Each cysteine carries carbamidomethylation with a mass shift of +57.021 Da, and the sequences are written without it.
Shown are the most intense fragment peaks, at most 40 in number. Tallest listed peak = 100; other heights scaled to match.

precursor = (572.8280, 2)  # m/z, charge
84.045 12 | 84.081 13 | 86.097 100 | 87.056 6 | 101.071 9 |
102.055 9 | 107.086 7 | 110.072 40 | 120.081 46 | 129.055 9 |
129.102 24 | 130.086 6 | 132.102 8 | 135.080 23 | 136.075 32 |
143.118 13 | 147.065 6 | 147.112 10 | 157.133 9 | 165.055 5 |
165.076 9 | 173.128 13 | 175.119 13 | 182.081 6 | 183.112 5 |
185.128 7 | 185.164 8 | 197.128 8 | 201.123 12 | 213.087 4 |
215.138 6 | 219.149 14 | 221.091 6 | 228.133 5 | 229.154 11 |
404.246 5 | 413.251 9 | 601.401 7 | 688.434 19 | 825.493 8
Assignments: {"y1": 175.12, "y5": 601.40, "y6": 688.43, "y7": 825.49, "y7^2": 413.25, "b2": 221.09, "y7-18^2": 404.25, "SL-28 internal": 173.13, "SL-18 internal": 183.11, "SL internal": 201.12, "Imm-L/I": 86.10, "Imm-H": 110.07, "Imm-Y": 136.08}
Match: YGVHSLIISR (99%)
Modifications: none; Calculated mass: 1143.6400 Da; Precursor error: +1.2 ppm; Explained intensity: 48%; Bond coverage: 5 of 9; Source protein: Myomesin 2a (myom2a, E7EYE1); Protein's organism: Danio rerio; Observed mass: 1143.641 Da; Order not shown by the fragments: Y1-G2, L6-S9

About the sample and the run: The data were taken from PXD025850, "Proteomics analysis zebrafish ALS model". In terms of species, the sample is from Danio rerio. Experimental condition: material: whole larvae; time: 6 days post fertilization. enzyme=trypsin. Source instrument: Q Exactive.